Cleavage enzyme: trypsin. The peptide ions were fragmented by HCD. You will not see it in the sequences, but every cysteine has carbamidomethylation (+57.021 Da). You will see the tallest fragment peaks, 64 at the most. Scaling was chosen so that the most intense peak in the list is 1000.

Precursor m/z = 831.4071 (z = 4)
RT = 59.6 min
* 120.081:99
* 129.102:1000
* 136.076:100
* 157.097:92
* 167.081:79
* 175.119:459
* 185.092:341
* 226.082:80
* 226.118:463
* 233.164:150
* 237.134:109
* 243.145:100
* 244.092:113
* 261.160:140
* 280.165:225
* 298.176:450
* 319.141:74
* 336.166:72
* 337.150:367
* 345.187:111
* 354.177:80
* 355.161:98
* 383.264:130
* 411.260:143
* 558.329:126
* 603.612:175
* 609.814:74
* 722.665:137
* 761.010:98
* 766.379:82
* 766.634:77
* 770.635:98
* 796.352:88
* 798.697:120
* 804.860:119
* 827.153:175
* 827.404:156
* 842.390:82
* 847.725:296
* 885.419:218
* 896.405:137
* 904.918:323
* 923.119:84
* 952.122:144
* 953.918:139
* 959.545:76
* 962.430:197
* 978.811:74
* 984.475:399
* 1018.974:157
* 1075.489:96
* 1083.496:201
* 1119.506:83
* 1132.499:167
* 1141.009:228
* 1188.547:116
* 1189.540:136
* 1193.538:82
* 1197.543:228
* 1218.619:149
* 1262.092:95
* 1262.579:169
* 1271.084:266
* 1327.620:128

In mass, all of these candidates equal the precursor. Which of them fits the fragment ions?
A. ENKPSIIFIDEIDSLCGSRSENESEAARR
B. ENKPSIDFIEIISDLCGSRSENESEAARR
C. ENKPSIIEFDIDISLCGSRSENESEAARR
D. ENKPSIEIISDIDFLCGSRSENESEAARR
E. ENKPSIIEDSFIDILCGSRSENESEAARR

Select A (ENKPSIIFIDEIDSLCGSRSENESEAARR). b and y ions matched in the spectrum: 21 for A, 11 for B, 14 for C, 10 for D and 12 for E.

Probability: 99%
Identified fragments: 175.119 y1 +R; 345.187 y6++; 804.860 y14++; 904.918 y16++ +SL; 603.612 y16+++; 962.430 y17++ +D; 1018.974 y18++ +I; 1083.496 y19++ +E; 722.665 y19+++; 1141.009 y20++ +D; 761.010 y20+++; 1197.543 y21++ +I; 798.697 y21+++; 1271.084 y22++ +F; 847.725 y22+++; 1327.620 y23++ +I; 885.419 y23+++; 923.119 y24+++ +I; 952.122 y25+++ +S; 984.475 y26+++ +P; 770.635 y27++++ +K; 244.092 b2 +EN; 796.352 y14-NH3++; 896.405 y16-NH3++; 953.918 y17-NH3++; 1132.499 y20-NH3++; 1188.547 y21-H2O++; 1262.579 y22-NH3++; 226.082 b2-H2O; 354.177 b3-H2O; 355.161 b3-NH3; 226.118 b4-H2O++; 827.153 prec-NH3++++; 157.097 PS-CO internal; 167.081 PS-H2O internal; 185.092 PS internal; 233.164 IF-CO internal; 243.145 NK internal; 261.160 IF internal; 280.165 PSI-H2O internal; 298.176 PSI internal; 411.260 PSII internal; 558.329 PSIIF internal; 120.081 imm. F; 827.404 prec-NH3++++ isotope